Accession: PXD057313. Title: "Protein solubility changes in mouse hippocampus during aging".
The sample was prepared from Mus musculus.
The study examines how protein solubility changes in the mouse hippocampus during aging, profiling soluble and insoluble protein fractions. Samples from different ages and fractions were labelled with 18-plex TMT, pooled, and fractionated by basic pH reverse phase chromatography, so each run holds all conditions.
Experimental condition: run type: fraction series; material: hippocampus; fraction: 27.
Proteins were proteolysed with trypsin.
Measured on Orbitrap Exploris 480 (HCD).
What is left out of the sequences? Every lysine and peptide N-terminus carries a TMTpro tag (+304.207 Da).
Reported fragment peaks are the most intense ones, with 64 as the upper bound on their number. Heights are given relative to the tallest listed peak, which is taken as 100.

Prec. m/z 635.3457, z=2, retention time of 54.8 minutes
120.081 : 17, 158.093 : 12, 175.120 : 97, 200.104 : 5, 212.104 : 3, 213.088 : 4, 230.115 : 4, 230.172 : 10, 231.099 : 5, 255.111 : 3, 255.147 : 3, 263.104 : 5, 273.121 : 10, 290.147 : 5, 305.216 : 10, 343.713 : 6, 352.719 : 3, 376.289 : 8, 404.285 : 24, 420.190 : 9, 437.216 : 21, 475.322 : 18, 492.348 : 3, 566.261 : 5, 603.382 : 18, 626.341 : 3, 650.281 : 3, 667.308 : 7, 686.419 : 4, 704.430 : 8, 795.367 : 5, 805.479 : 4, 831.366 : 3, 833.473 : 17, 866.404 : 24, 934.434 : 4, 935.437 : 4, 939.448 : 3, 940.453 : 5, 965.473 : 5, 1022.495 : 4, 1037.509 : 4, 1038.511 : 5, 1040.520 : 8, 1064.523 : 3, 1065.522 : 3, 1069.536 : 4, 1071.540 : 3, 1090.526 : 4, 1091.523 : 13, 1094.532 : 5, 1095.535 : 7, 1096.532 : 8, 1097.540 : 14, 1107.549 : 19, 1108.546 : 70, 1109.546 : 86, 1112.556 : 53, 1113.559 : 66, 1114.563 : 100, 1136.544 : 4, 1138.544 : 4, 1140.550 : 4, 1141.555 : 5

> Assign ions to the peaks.
y1 (175.120), y2 (290.147), y3 (437.216), y4 (566.261), y5 (667.308), y6 (795.367), y7 (866.404), b1 (404.285), b2 (475.322), b3 (603.382), b4 (704.430), b5 (833.473), y1-NH3 (158.093), y2-NH3 (273.121), y3-NH3 (420.190), y5-NH3 (650.281), b4-H2O (686.419), a1 (376.289), a5 (805.479), precursor-H2O++ (626.341), Imm-F (120.081), cleaved tag (305.216)

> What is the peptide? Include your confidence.
VAQTEFDR
P(correct): 0.99
Other possibilities: -

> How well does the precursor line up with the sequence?
Calc. m/z 635.3416, error +6.5 ppm.

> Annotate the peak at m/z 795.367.
m/z 795.367 represents y6, namely the last 6 residues (QTEFDR), charge 1+.

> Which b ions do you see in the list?
b1, b2, b3, b4 and b5.